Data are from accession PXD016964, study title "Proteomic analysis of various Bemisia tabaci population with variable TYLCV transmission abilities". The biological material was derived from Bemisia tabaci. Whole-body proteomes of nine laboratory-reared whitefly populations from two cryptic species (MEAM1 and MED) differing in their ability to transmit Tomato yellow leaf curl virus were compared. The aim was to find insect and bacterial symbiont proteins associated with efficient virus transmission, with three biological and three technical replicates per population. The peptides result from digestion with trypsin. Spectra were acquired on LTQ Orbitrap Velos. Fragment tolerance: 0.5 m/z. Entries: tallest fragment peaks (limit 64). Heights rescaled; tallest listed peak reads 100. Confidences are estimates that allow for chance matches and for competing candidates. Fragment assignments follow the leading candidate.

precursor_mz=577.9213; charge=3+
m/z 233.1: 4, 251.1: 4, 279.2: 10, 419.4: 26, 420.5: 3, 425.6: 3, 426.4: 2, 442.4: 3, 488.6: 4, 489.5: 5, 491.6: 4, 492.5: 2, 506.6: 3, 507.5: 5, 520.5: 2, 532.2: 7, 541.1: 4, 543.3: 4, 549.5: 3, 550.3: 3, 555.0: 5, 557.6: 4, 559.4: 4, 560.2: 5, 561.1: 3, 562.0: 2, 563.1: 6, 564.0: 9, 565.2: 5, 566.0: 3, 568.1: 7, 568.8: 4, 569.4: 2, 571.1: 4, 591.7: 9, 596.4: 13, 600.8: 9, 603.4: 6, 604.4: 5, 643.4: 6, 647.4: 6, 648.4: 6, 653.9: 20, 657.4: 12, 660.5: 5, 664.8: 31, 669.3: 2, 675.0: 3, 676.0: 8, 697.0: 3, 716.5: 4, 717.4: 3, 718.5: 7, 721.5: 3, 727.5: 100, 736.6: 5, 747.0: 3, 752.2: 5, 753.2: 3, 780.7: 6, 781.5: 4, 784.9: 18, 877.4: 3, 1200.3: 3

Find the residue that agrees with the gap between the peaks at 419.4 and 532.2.
Gap of 112.8 observed, consistent with residue mass 113.1 for leucine or isoleucine (L/I).

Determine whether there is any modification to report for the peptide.
Modifications to report: none.

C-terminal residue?
Arginine, i.e. R.

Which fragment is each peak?
a2 (251.1), b2 (279.2), y3 (419.4), y3 iso1 (420.5), y4 (532.2), b9++ (543.3), b10-H2O++ (591.7), y10++ (596.4), b10++ (600.8), y5 (647.4), y11++ (653.9), b11++ (657.4), y12++ (727.5), y13++ (784.9)

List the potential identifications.
1. YDFDGKDEDDLPFR (0.99)

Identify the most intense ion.
m/z 727.5 is assigned as y12++, that is, the last 12 residues (FDGKDEDDLPFR), charge 2+.